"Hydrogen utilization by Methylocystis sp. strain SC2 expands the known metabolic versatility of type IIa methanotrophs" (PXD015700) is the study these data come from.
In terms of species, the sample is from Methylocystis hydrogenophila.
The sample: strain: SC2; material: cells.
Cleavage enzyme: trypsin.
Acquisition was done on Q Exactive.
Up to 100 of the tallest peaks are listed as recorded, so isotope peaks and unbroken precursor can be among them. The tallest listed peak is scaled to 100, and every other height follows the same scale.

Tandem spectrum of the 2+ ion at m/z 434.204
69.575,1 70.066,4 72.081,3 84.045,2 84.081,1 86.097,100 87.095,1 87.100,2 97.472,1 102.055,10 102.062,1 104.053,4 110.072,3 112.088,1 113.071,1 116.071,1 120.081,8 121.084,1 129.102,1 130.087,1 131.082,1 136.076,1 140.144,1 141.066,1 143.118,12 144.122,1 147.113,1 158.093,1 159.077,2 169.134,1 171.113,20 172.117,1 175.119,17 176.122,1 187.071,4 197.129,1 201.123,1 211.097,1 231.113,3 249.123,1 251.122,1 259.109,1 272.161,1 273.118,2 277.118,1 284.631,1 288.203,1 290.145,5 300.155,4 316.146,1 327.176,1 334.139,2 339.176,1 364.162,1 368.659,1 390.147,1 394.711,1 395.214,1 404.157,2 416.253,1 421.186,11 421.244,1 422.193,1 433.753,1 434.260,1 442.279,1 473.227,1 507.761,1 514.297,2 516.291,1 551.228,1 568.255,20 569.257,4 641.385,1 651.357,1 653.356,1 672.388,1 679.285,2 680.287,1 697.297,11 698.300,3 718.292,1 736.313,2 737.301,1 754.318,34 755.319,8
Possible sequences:
1. LGEFMDR, near certain
Molecular formula: C37H58N10O12S
Explained intensity: 88%
Cleavages seen: 6 of 6
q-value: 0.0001
Source protein: ATP synthase subunit b (atpF, A0ABX6EFT6)
Location: 94-100
Precursor neutral mass: 866.393 Da
Identified fragments:
E-H2O immonium: 84.045
L/I immonium: 86.097
L/I immonium isotope: 87.100
E immonium: 102.055
M immonium: 104.053
R-NH3 immonium: 112.088
F immonium: 120.081
F immonium isotope: 121.084
a2: 143.118
a2 isotope: 144.122
y1-NH3: 158.093
internal-GE-CO: 159.077
b2: 171.113
b2 isotope: 172.117
y1: 175.119
y1 isotope: 176.122
internal-GE: 187.071
internal-EF-CO: 249.123
internal-EF-H2O: 259.109
a3: 272.161
y2-NH3: 273.118
internal-EF: 277.118
y4^2: 284.631
y2: 290.145
b3: 300.155
internal-GEF: 334.139
y6-H2O^2: 368.659
y3-NH3: 404.157
y3: 421.186
y3 isotope: 422.193
y4-NH3: 551.228
y4: 568.255
y4 isotope: 569.257
y5-H2O: 679.285
y5-H2O isotope: 680.287
y5: 697.297
y5 isotope: 698.300
y6-H2O: 736.313
y6: 754.318
y6 isotope: 755.319